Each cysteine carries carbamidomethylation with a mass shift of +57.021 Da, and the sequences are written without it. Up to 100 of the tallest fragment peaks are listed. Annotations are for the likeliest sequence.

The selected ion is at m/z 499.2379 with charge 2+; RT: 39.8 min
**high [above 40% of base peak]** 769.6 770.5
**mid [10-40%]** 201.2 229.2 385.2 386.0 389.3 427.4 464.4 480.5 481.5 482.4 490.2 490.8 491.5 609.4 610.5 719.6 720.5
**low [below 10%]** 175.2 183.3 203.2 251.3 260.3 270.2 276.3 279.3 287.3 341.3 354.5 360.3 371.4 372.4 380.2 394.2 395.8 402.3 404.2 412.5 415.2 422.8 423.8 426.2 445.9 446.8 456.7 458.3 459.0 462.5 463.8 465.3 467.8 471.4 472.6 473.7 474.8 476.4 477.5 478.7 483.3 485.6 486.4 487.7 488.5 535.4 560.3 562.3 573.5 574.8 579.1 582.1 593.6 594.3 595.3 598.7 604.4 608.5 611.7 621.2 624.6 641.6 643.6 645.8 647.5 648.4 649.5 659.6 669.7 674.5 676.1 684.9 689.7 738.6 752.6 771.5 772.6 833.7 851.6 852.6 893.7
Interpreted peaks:
ion	m/z
y6	769.6
y6 M+1	770.5
y6²⁺	385.2
a2	201.2
precursor-H2O²⁺	490.2
y5	609.4
y4	480.5
b2	229.2
b3	389.3
b7	851.6
y2	260.3
b6	738.6
b3-H2O	371.4
Match: DICEGYLK
Confidence: highly likely, 95%
Also possible: -
Monoisotopic mass: 996.4586 Da
Error: +2.6 ppm
Intensity explained: 38%
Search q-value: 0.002
Protein: Rho guanine nucleotide exchange factor 9 (Arhgef9, Q3UTH8)
Residues: 124-131
Species: Mus musculus
Measured neutral mass: 996.461 Da

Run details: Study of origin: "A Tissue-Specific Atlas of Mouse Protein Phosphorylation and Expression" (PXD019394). Sampled organism(s): Mus musculus. Sample details: run type: fraction series; material: brain; extract: whole proteome, in-gel tryptic digest; fraction: 7. The protease here was trypsin. Acquisition details: instrument LTQ Orbitrap, fragmentation CID. Low-resolution MS/MS; allow 0.5 m/z on fragment masses.